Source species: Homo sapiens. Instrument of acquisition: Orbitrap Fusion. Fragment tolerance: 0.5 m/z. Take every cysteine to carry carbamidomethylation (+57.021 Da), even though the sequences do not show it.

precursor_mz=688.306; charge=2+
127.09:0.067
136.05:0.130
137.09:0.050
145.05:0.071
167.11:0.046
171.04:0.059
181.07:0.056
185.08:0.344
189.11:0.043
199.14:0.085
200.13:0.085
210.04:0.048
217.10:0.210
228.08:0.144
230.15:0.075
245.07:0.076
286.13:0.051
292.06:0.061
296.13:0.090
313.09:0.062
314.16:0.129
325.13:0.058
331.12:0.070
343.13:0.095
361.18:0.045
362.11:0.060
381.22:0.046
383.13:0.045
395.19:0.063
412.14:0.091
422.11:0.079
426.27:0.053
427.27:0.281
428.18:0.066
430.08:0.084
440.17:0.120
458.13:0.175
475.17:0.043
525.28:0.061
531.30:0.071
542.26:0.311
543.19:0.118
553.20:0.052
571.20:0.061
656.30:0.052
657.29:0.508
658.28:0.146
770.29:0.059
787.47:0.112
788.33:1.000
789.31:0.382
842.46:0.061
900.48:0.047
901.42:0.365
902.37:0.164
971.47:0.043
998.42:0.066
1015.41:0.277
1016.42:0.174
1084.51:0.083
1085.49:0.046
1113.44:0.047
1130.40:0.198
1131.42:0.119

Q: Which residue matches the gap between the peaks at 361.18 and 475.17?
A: Delta = 113.99; match: asparagine (N) (residue mass 114.04).

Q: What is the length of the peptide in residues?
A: Number of residues: 12.

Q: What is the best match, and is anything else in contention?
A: GSTDNLMDDIER[Label:13C(6)15N(4)] - 99%

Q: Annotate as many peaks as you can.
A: 185.08: y1 +R[Label:13C(6)15N(4)], 314.16: y2 +E, 427.27: y3 +I, 542.26: y4 +D, 657.29: y5 +D, 788.33: y6 +M, 901.42: y7 +L, 1015.41: y8 +N, 1130.40: y9 +D, 145.05: b2 +GS, 361.18: b4 +TD, 475.17: b5 +N, 167.11: y1-H2O, 296.13: y2-H2O, 525.28: y4-NH3, 770.29: y6-H2O, 998.42: y8-NH3, 1113.44: y9-NH3, 127.09: b2-H2O, 228.08: b3-H2O, 343.13: b4-H2O, 458.13: b5-NH3, 571.20: b6-NH3, 428.18: y3 isotope, 543.19: y4 isotope, 658.28: y5 isotope, 789.31: y6 isotope, 902.37: y7 isotope, 1016.42: y8 isotope, 1131.42: y9 isotope